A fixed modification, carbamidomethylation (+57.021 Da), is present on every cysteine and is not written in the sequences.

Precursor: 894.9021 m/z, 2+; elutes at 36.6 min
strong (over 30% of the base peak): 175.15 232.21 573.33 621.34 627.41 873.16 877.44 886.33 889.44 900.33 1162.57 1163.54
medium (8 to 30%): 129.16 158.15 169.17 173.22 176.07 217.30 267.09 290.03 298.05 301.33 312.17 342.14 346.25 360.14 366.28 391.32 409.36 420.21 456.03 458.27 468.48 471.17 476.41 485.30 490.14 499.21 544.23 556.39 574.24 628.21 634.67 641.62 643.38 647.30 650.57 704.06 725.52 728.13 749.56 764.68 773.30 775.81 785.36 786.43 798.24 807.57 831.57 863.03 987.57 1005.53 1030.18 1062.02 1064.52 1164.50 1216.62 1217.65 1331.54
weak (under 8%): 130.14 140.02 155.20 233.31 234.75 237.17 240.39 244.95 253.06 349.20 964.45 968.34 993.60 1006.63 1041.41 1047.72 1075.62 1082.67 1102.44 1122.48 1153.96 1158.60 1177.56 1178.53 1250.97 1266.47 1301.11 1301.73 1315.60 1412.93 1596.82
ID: LMGRDPDDFDHVTDR
How sure: near certain, 99%
PTMs: none; Molecular formula: C74H113N23O27S; Calculated monoisotopic mass: 1787.7897 Da; Precursor error: -0.0 ppm; Explained intensity: 38%; Cleavages seen: 8 of 14; Organism: Mycolicibacterium smegmatis; Stretches of unproven order: L1-R4, P6-D7, F9-D10, H11-V12
Interpreted peaks: y1-17 = 158.15, y1 = 175.15, a2 = 217.30, y2 = 290.03, y3 = 391.32, b4 = 458.27, b5-17 = 556.39, b5 = 573.33, y5 = 627.41, b7 = 785.36, b7 isotope = 786.43, p-18^2 = 886.33, y7 = 889.44, b8 = 900.33, y9-17 = 1102.44, b10 = 1162.57, b10 isotope = 1163.54, y10 = 1216.62, y11 = 1331.54, b14-18 = 1596.82

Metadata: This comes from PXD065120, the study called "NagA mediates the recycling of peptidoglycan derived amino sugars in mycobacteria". The material is from Mycolicibacterium smegmatis. Experimental condition: material: whole cells; medium: Middlebrook 7H9; time: mid-exponential phase (OD600 0.8); genotype: wild type. Digestion: trypsin. MS used: Orbitrap Fusion. Low-resolution MS/MS; allow 0.5 m/z on fragment masses.